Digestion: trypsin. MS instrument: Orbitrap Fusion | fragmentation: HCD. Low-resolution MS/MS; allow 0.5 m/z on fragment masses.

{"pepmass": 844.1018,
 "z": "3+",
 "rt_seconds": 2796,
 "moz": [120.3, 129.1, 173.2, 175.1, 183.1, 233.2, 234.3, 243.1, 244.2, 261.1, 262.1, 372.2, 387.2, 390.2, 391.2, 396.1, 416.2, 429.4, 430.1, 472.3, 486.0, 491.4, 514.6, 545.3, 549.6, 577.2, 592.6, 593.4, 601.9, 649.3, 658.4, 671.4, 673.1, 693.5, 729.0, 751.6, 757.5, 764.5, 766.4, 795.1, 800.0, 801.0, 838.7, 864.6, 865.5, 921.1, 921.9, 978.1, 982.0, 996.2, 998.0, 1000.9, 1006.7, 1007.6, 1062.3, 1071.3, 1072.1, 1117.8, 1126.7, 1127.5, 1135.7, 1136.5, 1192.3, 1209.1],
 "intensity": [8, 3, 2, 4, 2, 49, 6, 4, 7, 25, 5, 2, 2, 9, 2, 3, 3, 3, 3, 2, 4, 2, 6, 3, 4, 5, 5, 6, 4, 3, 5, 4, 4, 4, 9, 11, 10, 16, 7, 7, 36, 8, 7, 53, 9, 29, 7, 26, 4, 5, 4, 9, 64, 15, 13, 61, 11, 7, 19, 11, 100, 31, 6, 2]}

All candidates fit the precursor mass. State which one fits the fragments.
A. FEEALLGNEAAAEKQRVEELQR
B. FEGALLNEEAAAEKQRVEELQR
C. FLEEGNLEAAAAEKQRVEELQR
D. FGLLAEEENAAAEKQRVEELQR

Answer: C
Matching b and y ions: 11 for A, 12 for B, 19 for C and 10 for D.

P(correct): 99%
Labelled peaks: 1135.7 y20²⁺; 1006.7 y18²⁺; 1071.3 y19²⁺; 864.6 y15²⁺; 233.2 a2; 800.0 y14²⁺; 921.1 y16²⁺; 978.1 y17²⁺; 261.1 b2; 1126.7 y20-H2O²⁺; 764.5 y13²⁺; 1062.3 y19-H2O²⁺; 751.6 y20-H2O³⁺; 757.5 y20³⁺; 390.2 b3; 120.3 imm F; 1192.3 y21²⁺; 593.4 y9²⁺; 693.5 y11²⁺; 243.1 b2-H2O; 175.1 y1; 545.3 y4; 416.2 y3; 372.2 b3-H2O; 387.2 y6²⁺; 391.2 b3+i